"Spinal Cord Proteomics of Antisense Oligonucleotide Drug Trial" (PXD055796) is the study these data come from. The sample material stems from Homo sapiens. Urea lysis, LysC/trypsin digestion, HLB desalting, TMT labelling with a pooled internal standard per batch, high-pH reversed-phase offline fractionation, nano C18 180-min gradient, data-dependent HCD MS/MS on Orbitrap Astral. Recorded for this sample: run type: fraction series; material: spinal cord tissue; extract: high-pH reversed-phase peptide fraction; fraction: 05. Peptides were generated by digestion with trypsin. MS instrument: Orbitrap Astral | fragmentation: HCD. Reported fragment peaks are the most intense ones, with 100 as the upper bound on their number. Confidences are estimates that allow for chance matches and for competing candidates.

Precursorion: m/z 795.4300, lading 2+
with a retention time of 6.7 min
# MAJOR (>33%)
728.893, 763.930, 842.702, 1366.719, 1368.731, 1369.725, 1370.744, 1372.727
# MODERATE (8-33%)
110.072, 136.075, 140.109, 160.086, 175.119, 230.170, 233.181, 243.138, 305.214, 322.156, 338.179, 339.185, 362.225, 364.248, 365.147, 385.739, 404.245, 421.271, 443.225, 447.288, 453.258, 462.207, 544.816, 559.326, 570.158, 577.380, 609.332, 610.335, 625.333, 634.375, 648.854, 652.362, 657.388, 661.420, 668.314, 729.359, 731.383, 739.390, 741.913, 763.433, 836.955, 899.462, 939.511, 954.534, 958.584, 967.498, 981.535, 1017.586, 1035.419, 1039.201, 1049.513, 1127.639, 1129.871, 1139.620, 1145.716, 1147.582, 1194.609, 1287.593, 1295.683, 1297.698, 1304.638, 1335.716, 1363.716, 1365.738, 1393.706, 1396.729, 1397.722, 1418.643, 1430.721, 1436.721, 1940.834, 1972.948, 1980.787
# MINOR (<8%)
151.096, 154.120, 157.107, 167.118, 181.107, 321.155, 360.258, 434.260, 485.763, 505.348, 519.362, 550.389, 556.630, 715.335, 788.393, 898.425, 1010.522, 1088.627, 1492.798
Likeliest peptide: [+304.2071]-M[+15.9949]SLSLEVATYR (prob. 90%)
Formula: C63[13C]7H117N15[15N]2O22S; Monoisotopic mass: 1588.8455 Da; Error: -0.1 ppm; Bond coverage: 5 of 10; Observed mass: 1588.845 Da; Stretches of unproven order: M1-L3, L5-E6, V7-T9
Peak labels: 136.075: immonium Y; 157.107: y1-H2O; 175.119: y1; 305.214: intact tag; 321.155: y2-NH3; 338.179: y2; 609.332: y5; 652.362: b3; 739.390: b4; 981.535: b6; 1397.722: b10-H2O